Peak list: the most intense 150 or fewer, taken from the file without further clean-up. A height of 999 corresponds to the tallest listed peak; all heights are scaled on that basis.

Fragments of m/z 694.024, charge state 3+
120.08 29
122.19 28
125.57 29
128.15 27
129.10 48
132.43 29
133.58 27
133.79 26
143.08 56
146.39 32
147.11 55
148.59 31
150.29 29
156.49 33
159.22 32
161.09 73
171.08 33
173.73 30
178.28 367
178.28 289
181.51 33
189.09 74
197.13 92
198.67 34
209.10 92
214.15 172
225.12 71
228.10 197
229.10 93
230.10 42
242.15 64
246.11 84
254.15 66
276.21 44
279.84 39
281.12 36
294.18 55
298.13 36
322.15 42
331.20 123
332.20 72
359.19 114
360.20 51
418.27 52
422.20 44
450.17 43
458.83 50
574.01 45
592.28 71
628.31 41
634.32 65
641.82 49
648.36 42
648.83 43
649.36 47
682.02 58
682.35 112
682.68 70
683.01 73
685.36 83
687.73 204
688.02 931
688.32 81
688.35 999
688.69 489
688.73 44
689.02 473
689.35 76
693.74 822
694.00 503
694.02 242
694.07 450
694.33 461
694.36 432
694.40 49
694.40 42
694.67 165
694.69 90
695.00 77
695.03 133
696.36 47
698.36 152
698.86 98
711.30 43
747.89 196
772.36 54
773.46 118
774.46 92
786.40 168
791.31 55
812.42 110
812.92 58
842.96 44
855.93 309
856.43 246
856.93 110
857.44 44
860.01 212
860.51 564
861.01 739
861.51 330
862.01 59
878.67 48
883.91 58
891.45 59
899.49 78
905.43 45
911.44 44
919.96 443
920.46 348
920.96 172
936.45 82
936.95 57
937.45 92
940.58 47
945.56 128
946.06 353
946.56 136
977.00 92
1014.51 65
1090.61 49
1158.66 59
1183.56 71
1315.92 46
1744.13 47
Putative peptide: QLGASEVISREDVYDGTLK (98%)
Mods: none
Theoretical neutral mass: 2079.0484 Da
Matched intensity: 39%
Backbone bonds with an ion: 10 of 18
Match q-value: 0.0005
Source protein: Putative quinone oxidoreductase YhfP (yhfP, O07615)
Taxon: Bacillus subtilis
Observed mass: 2079.050 Da
Residues the ladder does not order: Q1-L2, S9-V13, Y14-D15, G16-L18
Explained peaks: 129.10 -> y1-H2O, 147.11 -> y1, 214.15 -> a2, 225.12 -> b2-NH3, 242.15 -> b2, 418.27 -> y4, 634.32 -> b12-H2O^2, 641.82 -> y11^2, 685.36 -> b7, 688.02 -> p-H2O^3, 688.35 -> p-H2O^3 iso1, 688.69 -> p-H2O^3 iso2, 689.02 -> p-H2O^3 iso3, 694.02 -> p^3, 694.36 -> p^3 iso1, 696.36 -> y6, 698.36 -> y12^2, 698.86 -> y12^2 iso1, 747.89 -> y13^2, 812.42 -> y14^2, 812.92 -> y14^2 iso1, 855.93 -> y15^2, 856.43 -> y15^2 iso1, 856.93 -> y15^2 iso2, 857.44 -> y15^2 iso3, 891.45 -> y16^2, 911.44 -> y17-NH3^2, 919.96 -> y17^2, 920.46 -> y17^2 iso1, 920.96 -> y17^2 iso2

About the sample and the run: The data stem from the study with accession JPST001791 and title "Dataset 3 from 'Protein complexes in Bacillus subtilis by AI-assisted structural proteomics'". The biological material was derived from Bacillus subtilis subsp. subtilis str. 168. Sample details: strain: 168; material: cells, soluble proteome; treatment: in-cell crosslinking with DSSO; extract: crosslinked peptides enriched by cation exchange and size exclusion chromatography. The proteins had been digested by trypsin. The measurements were made on Orbitrap Fusion Lumos.